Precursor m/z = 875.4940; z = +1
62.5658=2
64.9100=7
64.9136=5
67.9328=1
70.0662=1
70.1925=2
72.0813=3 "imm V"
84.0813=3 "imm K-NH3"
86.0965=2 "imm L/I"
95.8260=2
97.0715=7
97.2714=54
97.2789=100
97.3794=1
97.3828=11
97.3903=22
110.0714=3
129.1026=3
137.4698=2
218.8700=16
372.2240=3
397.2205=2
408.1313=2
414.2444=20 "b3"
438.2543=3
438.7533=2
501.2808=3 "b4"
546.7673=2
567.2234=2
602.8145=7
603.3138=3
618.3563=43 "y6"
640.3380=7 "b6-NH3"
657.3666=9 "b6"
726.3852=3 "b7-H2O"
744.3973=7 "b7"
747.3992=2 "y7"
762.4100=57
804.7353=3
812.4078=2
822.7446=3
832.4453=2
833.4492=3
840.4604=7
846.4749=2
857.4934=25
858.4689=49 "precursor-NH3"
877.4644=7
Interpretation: KERSGVSL (very high)
Mods: none | Calculated mass: 874.4872 Da | Error: -0.6 ppm | Matched intensity: 29% | Cleavages seen: 6 of 7 | Observed mass: 874.487 Da | Residues whose order the peaks leave open: G5-V6

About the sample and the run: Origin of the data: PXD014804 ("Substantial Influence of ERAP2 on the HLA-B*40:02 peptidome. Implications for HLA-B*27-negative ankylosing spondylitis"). The biological source of the sample is Homo sapiens. The sample: strain: HMy2.C1R transfected with HLA-B*40:02; material: B lymphoblastoid cells; extract: HLA class I-bound peptides (W6/32 immunoaffinity, acid elution). The peptides were measured without protease digestion. Spectra from Q Exactive, fragmentation method HCD.